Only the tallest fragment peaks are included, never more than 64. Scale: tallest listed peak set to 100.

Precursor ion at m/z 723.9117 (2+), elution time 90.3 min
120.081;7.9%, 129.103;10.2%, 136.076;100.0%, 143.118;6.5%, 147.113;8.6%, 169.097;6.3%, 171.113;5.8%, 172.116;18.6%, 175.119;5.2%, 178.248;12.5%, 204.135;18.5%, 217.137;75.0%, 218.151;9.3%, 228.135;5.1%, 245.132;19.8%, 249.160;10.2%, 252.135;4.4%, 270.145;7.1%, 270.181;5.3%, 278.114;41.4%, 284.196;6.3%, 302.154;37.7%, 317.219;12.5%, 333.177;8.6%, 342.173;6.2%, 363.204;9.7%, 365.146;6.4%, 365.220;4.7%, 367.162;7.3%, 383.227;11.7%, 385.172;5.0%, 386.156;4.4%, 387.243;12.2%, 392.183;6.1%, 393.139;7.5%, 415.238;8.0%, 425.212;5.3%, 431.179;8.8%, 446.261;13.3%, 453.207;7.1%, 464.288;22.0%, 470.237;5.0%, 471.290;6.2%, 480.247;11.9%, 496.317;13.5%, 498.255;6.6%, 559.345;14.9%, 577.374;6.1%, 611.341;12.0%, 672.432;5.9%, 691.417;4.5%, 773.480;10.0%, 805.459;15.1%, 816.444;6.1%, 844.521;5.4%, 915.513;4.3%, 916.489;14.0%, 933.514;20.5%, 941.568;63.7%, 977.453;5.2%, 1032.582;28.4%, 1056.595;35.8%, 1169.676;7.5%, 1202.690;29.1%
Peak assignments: 147.11 y1; 204.14 y2; 317.22 y3; 464.29 y4; 577.37 y5; 691.42 y6; 805.46 y7; 933.51 y8; 1032.58 y9; 1202.69 y11; 245.13 b2; 302.15 b3; 415.24 b4; 129.10 y1-H2O; 916.49 y8-NH3; 217.14 a2; 387.24 a4; 270.18 int(GLV); 284.20 int(IGL); 470.24 int(QNNI); 120.08 imm. F
Possible peptides:
- MIGLVQNNIFLGK	99%
Modifications: none; Formula: C66H111N17O17S; Calculated mass: 1445.8065 Da; Precursor mass error: +1.7 ppm; Cleavages seen: 11 of 12; Residues whose order the peaks leave open: M1-I2

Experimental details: Source species: Moorella thermoacetica ATCC 39073. Sample conditions: strain: ATCC 39073. The digesting enzyme was trypsin. Instrument used: Orbitrap Fusion Lumos. Fragmentation used: HCD.